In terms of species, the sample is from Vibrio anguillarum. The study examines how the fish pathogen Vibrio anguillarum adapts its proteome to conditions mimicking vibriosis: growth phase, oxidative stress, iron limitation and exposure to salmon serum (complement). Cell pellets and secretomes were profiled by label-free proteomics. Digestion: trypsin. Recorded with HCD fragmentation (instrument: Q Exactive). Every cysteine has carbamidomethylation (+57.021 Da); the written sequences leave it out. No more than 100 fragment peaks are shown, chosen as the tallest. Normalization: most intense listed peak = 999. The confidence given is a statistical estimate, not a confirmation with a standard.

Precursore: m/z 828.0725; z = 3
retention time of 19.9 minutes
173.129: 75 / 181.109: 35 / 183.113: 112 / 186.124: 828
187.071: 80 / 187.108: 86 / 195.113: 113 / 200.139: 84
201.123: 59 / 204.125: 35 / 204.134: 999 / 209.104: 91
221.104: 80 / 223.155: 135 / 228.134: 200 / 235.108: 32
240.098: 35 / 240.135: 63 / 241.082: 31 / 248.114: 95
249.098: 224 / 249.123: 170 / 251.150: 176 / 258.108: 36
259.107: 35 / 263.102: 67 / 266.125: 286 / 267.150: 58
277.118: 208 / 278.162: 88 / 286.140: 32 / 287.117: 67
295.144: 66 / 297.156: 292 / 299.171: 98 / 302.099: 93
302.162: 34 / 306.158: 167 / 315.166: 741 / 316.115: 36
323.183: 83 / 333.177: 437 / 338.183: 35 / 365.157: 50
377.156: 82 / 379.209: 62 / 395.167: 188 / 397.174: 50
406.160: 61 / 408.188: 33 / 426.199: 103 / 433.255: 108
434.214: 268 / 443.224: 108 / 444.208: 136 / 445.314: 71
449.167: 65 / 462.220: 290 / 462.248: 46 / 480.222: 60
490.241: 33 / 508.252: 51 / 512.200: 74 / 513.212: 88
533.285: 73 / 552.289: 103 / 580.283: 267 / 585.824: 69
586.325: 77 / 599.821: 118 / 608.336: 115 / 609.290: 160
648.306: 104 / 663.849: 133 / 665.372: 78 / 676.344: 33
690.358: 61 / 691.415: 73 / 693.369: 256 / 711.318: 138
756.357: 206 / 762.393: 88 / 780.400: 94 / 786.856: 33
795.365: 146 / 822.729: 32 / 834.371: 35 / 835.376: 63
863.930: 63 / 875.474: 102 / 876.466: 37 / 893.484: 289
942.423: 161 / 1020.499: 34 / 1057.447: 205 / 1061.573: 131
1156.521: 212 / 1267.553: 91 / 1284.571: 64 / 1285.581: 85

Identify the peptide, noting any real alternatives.
GKEQHISIPAHQVDADFFEEGK
Conf.: very high, 99%

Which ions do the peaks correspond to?
IS-CO internal at 173.129 | AH-CO internal at 181.109 | IS-H2O internal at 183.113 | b2+ at 186.124 | DA internal at 187.071 | y2-NH3+ at 187.108 | QV-CO internal at 200.139 | IS internal at 201.123 | y2+ at 204.134 | AH internal at 209.104 | HI-CO internal at 223.155 | QV internal at 228.134 | DF-CO internal at 235.108 | EQ-H2O internal at 240.098 | FE-CO internal at 249.123 | HI internal at 251.150 | EQ internal at 258.108 | FE-H2O internal at 259.107 | DF internal at 263.102 | QH internal at 266.125 | FF-CO internal at 267.150 | FE internal at 277.118 | VDA internal at 286.140 | FF internal at 295.144 | b3-H2O+ at 297.156 | DAD internal at 302.099 | PAH internal at 306.158 | b3+ at 315.166 | EEG internal at 316.115 | y3+ at 333.177 | b6-H2O++ at 338.183 | EQH-H2O internal at 377.156 | QHI internal at 379.209 | EQH internal at 395.167 | FEE internal at 406.160 | b4-NH3+ at 426.199 | PAHQ internal at 434.214 | b4+ at 443.224 | y4-H2O+ at 444.208 | DADF internal at 449.167 | y4+ at 462.220 | HQVD internal at 480.222 | EQHI internal at 508.252 | PAHQV internal at 533.285 | a5+ at 552.289 | b5+ at 580.283 | b11++ at 599.821 | y5+ at 609.290 | PAHQVD internal at 648.306 | b12++ at 663.849 | a6+ at 665.372 | b6-NH3+ at 676.344 | b6+ at 693.369 | y12++ at 711.318 | y6+ at 756.357 | b7-H2O+ at 762.393 | b7+ at 780.400 | y14-NH3++ at 786.856 | y14++ at 795.365 | b16++ at 863.930 | b8-H2O+ at 875.474 | b8+ at 893.484 | y8+ at 942.423 | y18++ at 1020.499 | y9+ at 1057.447 | b10+ at 1061.573 | y10+ at 1156.521 | y11-NH3+ at 1267.553 | y11+ at 1284.571 | y11+ 13C at 1285.581

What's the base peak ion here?
m/z 204.134 is identified as y2+, representing the last 2 residues (GK), charge 1+.